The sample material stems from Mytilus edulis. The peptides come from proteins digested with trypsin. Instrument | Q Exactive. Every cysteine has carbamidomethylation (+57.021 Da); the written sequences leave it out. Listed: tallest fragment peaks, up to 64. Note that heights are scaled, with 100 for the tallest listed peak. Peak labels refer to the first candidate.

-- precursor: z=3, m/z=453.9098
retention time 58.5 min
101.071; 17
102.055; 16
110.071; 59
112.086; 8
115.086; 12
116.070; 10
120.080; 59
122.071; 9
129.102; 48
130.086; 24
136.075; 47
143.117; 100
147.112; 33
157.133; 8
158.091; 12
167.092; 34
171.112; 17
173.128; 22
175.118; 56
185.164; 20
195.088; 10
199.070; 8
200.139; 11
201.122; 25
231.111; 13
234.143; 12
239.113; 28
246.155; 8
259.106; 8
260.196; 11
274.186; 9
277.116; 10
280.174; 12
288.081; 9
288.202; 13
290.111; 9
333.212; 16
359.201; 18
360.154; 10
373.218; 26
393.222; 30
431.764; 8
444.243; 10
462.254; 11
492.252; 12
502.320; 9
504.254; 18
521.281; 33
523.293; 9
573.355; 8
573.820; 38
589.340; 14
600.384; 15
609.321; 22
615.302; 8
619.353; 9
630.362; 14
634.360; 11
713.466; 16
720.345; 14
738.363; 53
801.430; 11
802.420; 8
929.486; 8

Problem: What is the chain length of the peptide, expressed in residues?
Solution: Peptide length = 11 residues.

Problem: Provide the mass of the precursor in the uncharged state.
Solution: It comes to 1358.708 Da, via (m/z − 1.00728) × 3.

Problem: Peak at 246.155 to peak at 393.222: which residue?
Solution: Measured gap 147.067 versus residue mass 147.068: a match to phenylalanine (F).

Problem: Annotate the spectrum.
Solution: 175.118 is y1, 246.155 is y2, 393.222 is y3, 521.281 is y4, 634.360 is y5, 239.113 is b2, 158.091 is y1-17, 504.254 is y4-17, 360.154 is internal PFD, 373.218 is internal KPF, 101.071 is imm. Q, 110.071 is imm. H, 112.086 is imm. R-17, 120.080 is imm. F

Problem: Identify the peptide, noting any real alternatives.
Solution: THKPFDLQFAR, probability 0.99

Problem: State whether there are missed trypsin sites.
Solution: None were missed.

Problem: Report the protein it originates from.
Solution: HIG1 domain-containing protein (MEDL_9820, A0A8S3QF66), residues 60 to 70 (not unique: other genes encoding it, 1).